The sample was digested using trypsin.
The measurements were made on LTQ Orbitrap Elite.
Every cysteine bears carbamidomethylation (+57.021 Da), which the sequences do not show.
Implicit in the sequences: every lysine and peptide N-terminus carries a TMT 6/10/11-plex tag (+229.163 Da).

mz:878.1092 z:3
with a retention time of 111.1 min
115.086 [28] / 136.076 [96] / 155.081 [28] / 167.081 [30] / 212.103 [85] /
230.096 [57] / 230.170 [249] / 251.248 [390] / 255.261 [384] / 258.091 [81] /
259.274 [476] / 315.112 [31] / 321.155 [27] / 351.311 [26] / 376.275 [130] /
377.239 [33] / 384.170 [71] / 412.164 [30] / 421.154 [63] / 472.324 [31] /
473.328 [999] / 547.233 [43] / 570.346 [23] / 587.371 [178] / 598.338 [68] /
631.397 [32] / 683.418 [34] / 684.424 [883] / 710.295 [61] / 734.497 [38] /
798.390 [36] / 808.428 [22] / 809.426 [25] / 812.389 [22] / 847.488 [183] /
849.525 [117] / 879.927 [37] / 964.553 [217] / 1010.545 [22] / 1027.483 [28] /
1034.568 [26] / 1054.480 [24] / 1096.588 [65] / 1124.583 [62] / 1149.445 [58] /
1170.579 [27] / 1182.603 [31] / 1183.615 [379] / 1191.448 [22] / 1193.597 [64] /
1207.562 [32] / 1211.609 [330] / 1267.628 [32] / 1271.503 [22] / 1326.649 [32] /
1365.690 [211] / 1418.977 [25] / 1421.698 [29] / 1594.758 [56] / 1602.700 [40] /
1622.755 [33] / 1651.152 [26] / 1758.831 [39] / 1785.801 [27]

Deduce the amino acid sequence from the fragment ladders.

The uncharged mass of the precursor at m/z 878.1092 (3+) is 2631.306 Da.

y ions in order from the C-terminus, measured from water plus a proton (19.018):
y1 376.275: +357.257 = K(+229.16)
y2 473.328: +97.053 = P
y3 587.371: +114.043 = N
y4 684.424: +97.053 = P
y5 847.488: +163.064 = Y
y6 1010.545: +163.057 = Y
y7 1170.579: +160.034 = C(+57.02)
y8 1267.628: +97.049 = P
y10 1421.698: +154.070 = a gap that could be G + P
Subtract the last y ion from the whole peptide (MH+): 1210.62 = a stretch that the mass alone does not identify

b series | from N-terminus | start H+ (1.007):
b1 377.239: +376.232 = F with the terminal +229.16
b2 734.497: +357.258 = K(+229.16)
b3 849.525: +115.028 = D
b4 964.553: +115.028 = D
b5 1124.583: +160.030 = C(+57.02)
b6 1211.609: +87.026 = S
b8 1365.690: +154.081 = a gap that could be G + P
b10 1622.755: +257.065 = a gap that could be C(+57.02) + P

Together the steps give FKDDCS[154.081]PCYYPNPK, with each open stretch written as its mass.

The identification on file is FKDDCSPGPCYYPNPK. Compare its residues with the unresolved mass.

154.081: PG, 154.074 by calculation
Calculated mass 2631.307 Da; observed 2631.306 Da.

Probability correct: 0.99
Fragment ions: 136.076 [immonium Y] | 155.081 [int(PG)] | 212.103 [int(PN)] | 230.096 [int(PC-28)] | 230.170 [whole tag] | 258.091 [int(PC)] | 315.112 [int(GPC)] | 376.275 [y_1] | 377.239 [b_1] | 412.164 [int(PGPC)] | 421.154 [int(PCY)] | 473.328 [y_2] | 570.346 [y_3-17] | 587.371 [y_3] | 684.424 [y_4] | 734.497 [b_2] | 847.488 [y_5] | 849.525 [b_3] | 964.553 [b_4] | 1010.545 [y_6] | 1096.588 [a_5] | 1124.583 [b_5] | 1170.579 [y_7] | 1183.615 [a_6] | 1193.597 [b_6-18] | 1211.609 [b_6] | 1267.628 [y_8] | 1365.690 [b_8] | 1421.698 [y_10] | 1622.755 [b_10]